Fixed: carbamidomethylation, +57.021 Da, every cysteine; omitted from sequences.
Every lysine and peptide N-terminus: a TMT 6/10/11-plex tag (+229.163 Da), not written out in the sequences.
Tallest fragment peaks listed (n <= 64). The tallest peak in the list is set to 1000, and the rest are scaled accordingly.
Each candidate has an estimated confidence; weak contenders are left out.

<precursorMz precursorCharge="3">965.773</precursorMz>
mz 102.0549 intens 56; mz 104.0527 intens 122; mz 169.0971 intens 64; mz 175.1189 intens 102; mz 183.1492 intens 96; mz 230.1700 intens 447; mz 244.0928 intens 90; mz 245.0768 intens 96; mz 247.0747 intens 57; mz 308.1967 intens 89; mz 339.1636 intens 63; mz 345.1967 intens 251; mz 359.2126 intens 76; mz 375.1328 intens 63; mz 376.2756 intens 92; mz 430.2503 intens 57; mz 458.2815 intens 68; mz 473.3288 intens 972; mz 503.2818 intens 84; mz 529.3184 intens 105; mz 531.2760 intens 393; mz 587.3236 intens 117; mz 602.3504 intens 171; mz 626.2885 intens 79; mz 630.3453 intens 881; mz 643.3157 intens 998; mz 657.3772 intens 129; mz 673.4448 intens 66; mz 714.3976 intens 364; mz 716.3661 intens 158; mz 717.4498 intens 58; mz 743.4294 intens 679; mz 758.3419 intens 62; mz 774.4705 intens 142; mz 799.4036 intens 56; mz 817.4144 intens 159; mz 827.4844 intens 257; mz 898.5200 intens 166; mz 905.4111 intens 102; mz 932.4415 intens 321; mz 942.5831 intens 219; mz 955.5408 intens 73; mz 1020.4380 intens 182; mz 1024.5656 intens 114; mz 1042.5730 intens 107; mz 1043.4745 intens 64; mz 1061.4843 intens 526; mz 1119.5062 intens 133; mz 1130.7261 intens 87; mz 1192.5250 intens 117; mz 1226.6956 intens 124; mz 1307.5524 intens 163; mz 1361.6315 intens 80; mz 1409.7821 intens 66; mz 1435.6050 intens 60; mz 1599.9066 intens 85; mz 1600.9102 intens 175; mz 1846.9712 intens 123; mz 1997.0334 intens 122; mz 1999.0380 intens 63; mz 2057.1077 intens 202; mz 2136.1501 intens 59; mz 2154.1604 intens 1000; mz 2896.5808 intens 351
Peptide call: EVEETDEMDQVELVDFDPNQER
Certainty: 99%
Mods: only the fixed ones | Formula: C118[13C]4H188N29[15N]O49S | Calculated mass: 2894.2967 Da | Explained intensity: 34% | Bond coverage: 17 of 21 | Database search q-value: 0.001 | Protein: DnaJ homolog subfamily A member 1 (DNAJA1, P31689) | Residues: 351-372 | Organism: Homo sapiens
Peaks accounted for: 175.1189 is y1; 643.3157 is y5; 758.3419 is y6; 905.4111 is y7; 1020.4380 is y8; 1119.5062 is y9; 1361.6315 is y11; 359.2126 is b1; 458.2815 is b2; 587.3236 is b3; 716.3661 is b4; 817.4144 is b5; 932.4415 is b6; 1061.4843 is b7; 1192.5250 is b8; 1307.5524 is b9; 1435.6050 is b10; 626.2885 is y5-NH3; 799.4036 is b5-H2O; 1043.4745 is b7-H2O; 375.1328 is internal-MDQ; 102.0549 is Imm-E; 104.0527 is Imm-M; 230.1700 is whole tag

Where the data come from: Biological source: Homo sapiens. Biopsies lysed in 8 M urea, homogenized, reduced/alkylated, trypsin digested, TMT-11plex labelled and pooled; offline reverse-phase fractionation (discovery cohort); TiO2 phosphopeptide enrichment; Easy nLC 1200 nanoflow LC on Q Exactive HF-X, HCD; MaxQuant search. The sample: material: esophageal biopsy; multiplexed: Barrett's esophagus, paired adjacent normal and non-Barrett's control biopsies. The protease used was trypsin. Spectra were acquired on Q Exactive HF-X. Multiply charged fragments may be listed at their singly charged m/z, since the data were charge-deconvoluted.